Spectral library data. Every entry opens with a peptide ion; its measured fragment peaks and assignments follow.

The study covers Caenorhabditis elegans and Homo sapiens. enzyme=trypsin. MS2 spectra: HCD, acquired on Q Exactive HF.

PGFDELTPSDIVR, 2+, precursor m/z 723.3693
- 101.071 (17)
- 102.055 (23) E immonium
- 110.072 (41)
- 115.087 (7)
- 120.081 (100) F immonium
- 127.087 (18) a2
- 129.103 (44)
- 130.086 (29)
- 136.076 (70)
- 141.102 (12)
- 143.118 (18)
- 147.113 (38)
- 155.082 (77) b2
- 157.134 (9)
- 158.093 (9) y1-NH3
- 159.077 (9)
- 159.092 (11)
- 159.113 (7)
- 167.081 (8) internal PS-H2O
- 169.098 (19)
- 169.134 (11)
- 171.113 (12)
- 171.150 (8)
- 173.092 (8)
- 173.129 (22)
- 175.119 (58) y1
- 177.103 (9)
- 183.113 (14)
- 183.150 (14)
- 185.092 (7) internal PS
- 185.129 (13)
- 185.165 (14)
- 187.071 (8)
- 187.108 (12)
- 187.144 (16) internal LT-CO
- 197.129 (14) internal LT-H2O
- 199.181 (12)
- 200.140 (14)
- 201.123 (37) internal DI-CO
- 210.064 (7)
- 213.087 (10)
- 215.140 (24) internal LT
- 216.099 (10)
- 217.082 (11) internal DE-CO
- 223.109 (7)
- 226.118 (7)
- 227.103 (8)
- 227.176 (9)
- 228.135 (13)
- 229.118 (24) internal DI
- 230.078 (11)
- 235.109 (11) internal FD-CO
- 243.135 (11) internal EL
- 244.093 (11)
- 244.167 (13)
- 245.076 (18) internal DE
- 258.147 (9)
- 260.197 (7)
- 261.158 (9)
- 263.104 (13) internal FD
- 274.155 (9) a3
- 276.167 (11)
- 300.156 (7)
- 302.151 (28) b3
- 320.124 (10) internal GFD
- 341.220 (8)
- 343.161 (26)
- 358.159 (15) internal DEL
- 371.172 (12)
- 387.270 (34) y3
- 392.144 (7) internal FDE
- 399.164 (13) b4-H2O
- 417.177 (60) b4
- 500.216 (11)
- 546.214 (20) b5
- 583.295 (8)
- 631.312 (8) a6
- 632.337 (15)
- 659.307 (8) b6
- 686.385 (84) y6
- 714.362 (7) p-H2O²⁺
- 742.343 (10) b7-H2O
- 743.402 (13)
- 745.421 (7)
- 772.422 (7)
- 773.427 (10)
- 774.426 (10)
- 787.434 (59) y7
- 874.461 (15)
- 900.519 (48) y8
- 958.559 (8)
- 989.496 (31)
- 1011.543 (7) y9-H2O
- 1029.563 (36) y9
- 1030.550 (7)
- 1103.564 (7)
- 1144.585 (26) y10
- 1291.652 (9) y11
- 1331.659 (8) y12-NH3
- 1348.680 (31) y12
Reliability: high

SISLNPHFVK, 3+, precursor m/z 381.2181
- 84.045 (5)
- 84.081 (15) K-NH3 immonium
- 86.097 (59) L/I immonium
- 87.056 (11) N immonium
- 88.040 (2)
- 100.076 (2)
- 101.071 (2)
- 101.107 (1) K immonium
- 102.056 (3)
- 104.053 (1)
- 105.066 (1)
- 110.072 (6) H immonium
- 112.088 (1)
- 115.087 (2)
- 120.081 (14) F immonium
- 123.117 (2)
- 128.107 (5)
- 129.066 (1)
- 129.103 (15) y1-H2O
- 130.065 (2)
- 130.087 (11) y1-NH3
- 133.065 (1)
- 136.076 (5)
- 142.061 (1)
- 143.094 (2)
- 143.118 (3)
- 146.060 (25)
- 147.113 (17) y1
- 155.082 (2)
- 157.075 (2)
- 157.134 (20)
- 170.060 (1)
- 171.113 (2)
- 173.110 (3)
- 173.129 (100) a2
- 175.119 (9)
- 180.063 (1)
- 183.056 (13)
- 183.113 (4) b2-H2O
- 185.128 (4)
- 187.071 (1)
- 187.107 (2)
- 187.142 (1)
- 193.139 (3)
- 195.076 (1)
- 197.129 (2) y3²⁺
- 199.181 (2)
- 200.140 (2) internal LN-CO
- 201.123 (18) b2
- 202.107 (2)
- 209.038 (3)
- 210.125 (2)
- 211.108 (1)
- 215.140 (1)
- 217.134 (5)
- 219.149 (1)
- 228.135 (2) internal LN
- 230.149 (2)
- 233.130 (1)
- 234.145 (5)
- 235.120 (10) internal PH
- 245.129 (9)
- 246.181 (3) y2
- 248.161 (6)
- 258.143 (2)
- 265.658 (2) y4²⁺
- 285.135 (5) internal HF
- 286.147 (2)
- 289.171 (11)
- 302.712 (2)
- 305.128 (2)
- 314.185 (2) y5²⁺
- 331.150 (1)
- 333.216 (4)
- 335.066 (3)
- 344.196 (3)
- 362.691 (1) y6-NH3²⁺
- 366.190 (3)
- 384.203 (2) internal HFV
- 390.168 (1)
- 393.250 (4) y3
- 412.199 (2)
- 419.242 (2)
- 431.230 (2)
- 435.197 (1)
- 435.696 (2)
- 462.229 (1)
- 468.225 (1)
- 477.234 (2)
- 480.281 (3)
- 481.259 (2) internal PHFV
- 492.238 (2)
- 530.310 (5) y4
- 531.324 (2)
- 542.300 (2)
- 577.337 (8)
- 615.271 (1)
- 627.365 (9) y5
- 661.382 (2)
- 741.409 (3) y6
Reliability: high

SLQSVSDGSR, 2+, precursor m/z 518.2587
- 72.082 (47) V immonium
- 74.061 (14)
- 84.045 (33) Q-NH3 immonium
- 84.081 (48)
- 86.097 (87) L/I immonium
- 87.056 (8)
- 88.040 (9) D immonium
- 95.061 (7)
- 100.076 (9)
- 101.071 (51) Q immonium
- 102.056 (32)
- 110.072 (31)
- 112.051 (61)
- 112.088 (12) R-NH3 immonium
- 115.087 (12)
- 116.071 (8)
- 119.082 (9)
- 120.081 (13)
- 127.087 (7)
- 128.071 (13)
- 128.082 (9)
- 129.066 (14)
- 129.102 (74)
- 130.087 (37)
- 131.082 (12)
- 133.061 (7)
- 136.062 (23)
- 136.076 (33)
- 141.102 (12)
- 143.082 (6)
- 143.118 (7)
- 145.098 (9)
- 147.113 (72)
- 152.072 (21)
- 155.082 (11)
- 158.093 (14) y1-NH3
- 159.077 (18)
- 159.090 (7)
- 161.093 (8)
- 169.097 (14)
- 171.077 (10)
- 171.112 (7)
- 173.092 (13)
- 173.129 (100) a2
- 175.119 (63) y1
- 186.088 (9)
- 187.071 (13)
- 187.108 (16)
- 187.144 (9)
- 189.160 (24)
- 195.076 (9)
- 198.087 (10)
- 199.072 (11)
- 199.108 (20)
- 201.124 (49) b2
- 203.066 (7)
- 204.134 (20)
- 210.049 (11)
- 212.103 (10)
- 213.087 (13)
- 215.103 (9)
- 215.139 (11)
- 216.099 (10)
- 217.082 (14)
- 218.150 (12)
- 226.120 (8)
- 227.103 (9)
- 230.114 (21)
- 231.060 (8)
- 234.146 (9)
- 240.135 (10)
- 244.166 (15)
- 245.077 (18)
- 258.109 (9)
- 258.144 (13)
- 272.172 (64)
- 280.128 (7)
- 288.204 (30)
- 300.192 (23)
- 304.159 (10)
- 312.156 (9) b3-NH3
- 318.203 (15)
- 319.173 (35) y3
- 330.165 (8)
- 349.177 (8)
- 409.193 (27) y8-H2O²⁺
- 418.241 (7)
- 434.200 (10) y4
- 435.162 (10)
- 454.192 (38)
- 474.267 (58)
- 483.228 (8)
- 500.273 (8)
- 521.231 (36) y5
- 533.264 (8)
- 620.307 (9) y6
- 675.260 (7)
- 707.332 (39) y7
- 818.365 (9) y8-NH3
- 835.393 (16) y8
Reliability: high

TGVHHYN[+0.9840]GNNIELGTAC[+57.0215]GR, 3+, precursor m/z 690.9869
- 147.113 (14)
- 152.057 (20)
- 155.082 (4)
- 157.097 (5) internal GV
- 158.093 (6) y1-NH3
- 159.077 (6) b2
- 169.098 (4)
- 171.076 (5)
- 173.129 (5)
- 175.119 (19) y1
- 181.061 (5)
- 184.072 (4)
- 197.129 (4)
- 200.139 (12) internal NI-CO
- 201.123 (15)
- 210.056 (6)
- 213.088 (5)
- 215.140 (8) internal IE-CO
- 217.082 (5)
- 228.135 (8) internal NI
- 232.142 (7) y2
- 243.135 (7) internal IE
- 244.166 (4)
- 250.094 (4)
- 258.146 (5) b3
- 262.086 (7)
- 275.126 (4) internal HH
- 289.018 (7)
- 302.137 (7) y6-H2O²⁺
- 312.049 (19)
- 330.059 (19)
- 334.170 (4)
- 375.147 (7) y3-NH3
- 392.169 (12) y3
- 395.203 (12) b4
- 401.143 (5) internal N[+0.9840]GNN
- 405.682 (5) b7²⁺
- 414.196 (4)
- 434.191 (4) b8²⁺
- 463.210 (16) y4
- 469.202 (7)
- 482.210 (5) b9-H2O²⁺
- 490.723 (6)
- 491.213 (30) b9²⁺
- 496.242 (4)
- 504.269 (6) a5
- 516.722 (8)
- 517.214 (7)
- 525.723 (24)
- 532.267 (14) b5
- 534.235 (17)
- 539.231 (12) b10-H2O²⁺
- 539.723 (27) b10-NH3²⁺
- 547.745 (8)
- 548.234 (100) b10²⁺
- 549.226 (5)
- 564.259 (21) y5
- 573.261 (4)
- 573.753 (7)
- 575.353 (5)
- 582.269 (17)
- 582.763 (7)
- 590.779 (10)
- 603.270 (6) y6-H2O
- 604.262 (5)
- 604.777 (12) b11²⁺
- 619.266 (4)
- 621.277 (93) y6
- 622.272 (14)
- 658.738 (5)
- 659.310 (4)
- 660.786 (6) b12-NH3²⁺
- 667.329 (5) a6
- 669.294 (9) b12²⁺
- 673.321 (5)
- 682.318 (5)
- 695.329 (14) b6
- 701.275 (6)
- 712.342 (5)
- 713.333 (4)
- 716.351 (4) y7-H2O
- 717.327 (4)
- 732.344 (7)
- 734.362 (66) y7
- 810.355 (10) b7
- 828.378 (4)
- 838.334 (5)
- 845.392 (15) y8-H2O
- 861.390 (4)
- 863.404 (77) y8
- 873.386 (6)
- 875.431 (4)
- 976.487 (9) y9
- 981.421 (14) b9
- 1077.464 (4)
- 1078.438 (8) b10-NH3
- 1092.514 (5)
- 1095.461 (29) b10
- 1208.547 (5) b11
- 1337.586 (6) b12
Reliability: high